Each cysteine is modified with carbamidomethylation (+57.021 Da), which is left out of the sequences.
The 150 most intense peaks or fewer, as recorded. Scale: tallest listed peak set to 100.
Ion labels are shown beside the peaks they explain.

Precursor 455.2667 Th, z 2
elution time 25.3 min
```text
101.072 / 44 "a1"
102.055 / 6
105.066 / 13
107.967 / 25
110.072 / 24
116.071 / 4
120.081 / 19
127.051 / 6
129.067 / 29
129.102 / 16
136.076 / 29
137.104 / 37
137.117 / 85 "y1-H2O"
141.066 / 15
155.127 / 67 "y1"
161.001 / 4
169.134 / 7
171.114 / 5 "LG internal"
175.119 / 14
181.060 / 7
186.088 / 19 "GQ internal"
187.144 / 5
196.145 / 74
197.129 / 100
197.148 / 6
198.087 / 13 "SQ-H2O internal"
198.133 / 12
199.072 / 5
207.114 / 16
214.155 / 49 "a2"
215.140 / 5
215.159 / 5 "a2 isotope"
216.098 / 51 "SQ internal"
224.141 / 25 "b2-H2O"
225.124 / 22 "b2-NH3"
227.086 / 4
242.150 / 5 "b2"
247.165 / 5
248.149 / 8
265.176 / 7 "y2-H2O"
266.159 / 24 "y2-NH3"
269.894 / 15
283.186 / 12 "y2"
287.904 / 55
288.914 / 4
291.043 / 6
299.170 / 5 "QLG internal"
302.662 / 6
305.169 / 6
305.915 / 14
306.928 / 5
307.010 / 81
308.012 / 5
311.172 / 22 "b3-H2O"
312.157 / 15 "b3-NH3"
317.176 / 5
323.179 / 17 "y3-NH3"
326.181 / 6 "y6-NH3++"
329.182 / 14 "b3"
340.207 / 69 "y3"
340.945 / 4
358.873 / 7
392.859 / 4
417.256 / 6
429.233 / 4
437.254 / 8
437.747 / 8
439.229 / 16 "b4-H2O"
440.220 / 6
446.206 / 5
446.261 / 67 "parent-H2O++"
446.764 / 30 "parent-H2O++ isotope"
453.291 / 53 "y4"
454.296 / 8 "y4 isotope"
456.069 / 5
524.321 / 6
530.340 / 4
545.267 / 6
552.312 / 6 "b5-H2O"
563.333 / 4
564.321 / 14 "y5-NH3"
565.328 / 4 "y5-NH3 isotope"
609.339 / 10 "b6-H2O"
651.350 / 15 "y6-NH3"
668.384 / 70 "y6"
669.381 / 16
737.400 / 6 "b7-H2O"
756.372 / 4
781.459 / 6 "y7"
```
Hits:
1) QLSQLGQK[Label:13C(6)15N(2)] | 0.99
Molecular formula: C32[13C]6H68N10[15N]2O13
Explained intensity: 53%
Cleavages seen: 7 of 7
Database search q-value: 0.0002
Protein: Sec1 family domain-containing protein 1 (SCFD1, Q8WVM8)
Neutral mass: 908.519 Da

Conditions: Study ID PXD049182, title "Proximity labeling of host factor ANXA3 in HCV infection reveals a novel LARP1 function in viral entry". Proteins were subjected to digestion with trypsin. Precursors were fragmented using HCD; instrument: Q Exactive.